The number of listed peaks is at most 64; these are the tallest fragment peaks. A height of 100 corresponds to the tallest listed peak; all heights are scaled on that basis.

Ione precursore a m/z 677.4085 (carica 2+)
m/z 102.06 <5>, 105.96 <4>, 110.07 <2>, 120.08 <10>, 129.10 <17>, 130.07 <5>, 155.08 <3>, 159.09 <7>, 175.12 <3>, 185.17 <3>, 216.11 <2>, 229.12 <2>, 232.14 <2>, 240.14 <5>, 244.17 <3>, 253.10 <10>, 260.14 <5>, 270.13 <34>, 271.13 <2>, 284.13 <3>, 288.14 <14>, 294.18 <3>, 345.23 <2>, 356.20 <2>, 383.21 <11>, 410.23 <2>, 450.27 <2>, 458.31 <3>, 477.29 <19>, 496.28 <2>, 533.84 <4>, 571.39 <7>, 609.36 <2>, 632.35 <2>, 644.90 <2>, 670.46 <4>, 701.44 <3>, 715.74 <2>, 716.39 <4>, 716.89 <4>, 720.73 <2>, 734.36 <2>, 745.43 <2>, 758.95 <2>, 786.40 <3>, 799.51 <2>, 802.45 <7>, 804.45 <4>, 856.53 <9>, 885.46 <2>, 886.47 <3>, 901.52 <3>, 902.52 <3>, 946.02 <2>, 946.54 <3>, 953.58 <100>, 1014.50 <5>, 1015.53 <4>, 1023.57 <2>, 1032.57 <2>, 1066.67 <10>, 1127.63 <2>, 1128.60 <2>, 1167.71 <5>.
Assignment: WTIPGEVLILGR, probable, 90%
PTMs: none
Precursor mass error: +15.4 ppm
Backbone bonds with an ion: 11 of 11
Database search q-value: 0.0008
Neutral mass: 1352.802 Da
Termini: one end was not made by the enzyme
Residues whose order the peaks leave open: none
Explained peaks:
  102.06 imm. E
  155.08 PG internal
  159.09 imm. W
  175.12 y1
  229.12 EV internal
  232.14 y2
  260.14 a2
  270.13 b2-H2O
  284.13 PGE internal
  288.14 b2
  345.23 y3
  383.21 b3-H2O
  458.31 y4
  477.29 y9++
  496.28 PGEVL internal
  533.84 y10++
  571.39 y5
  670.46 y6
  799.51 y7
  856.53 y8
  953.58 y9
  1066.67 y10
  1167.71 y11

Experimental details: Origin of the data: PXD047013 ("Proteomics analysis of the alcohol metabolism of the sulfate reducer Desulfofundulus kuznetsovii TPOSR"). Material from Desulfofundulus sp. TPOSR was analysed. Sample conditions: strain: TPOSR (DSM 110707); genome: GCF_011393055.1; material: cells; treatment: lactate (20 mM) as electron donor; time: mid-exponential phase. The proteins had been digested by trypsin. Spectra were acquired by HCD fragmentation; the instrument was Orbitrap Exploris 480.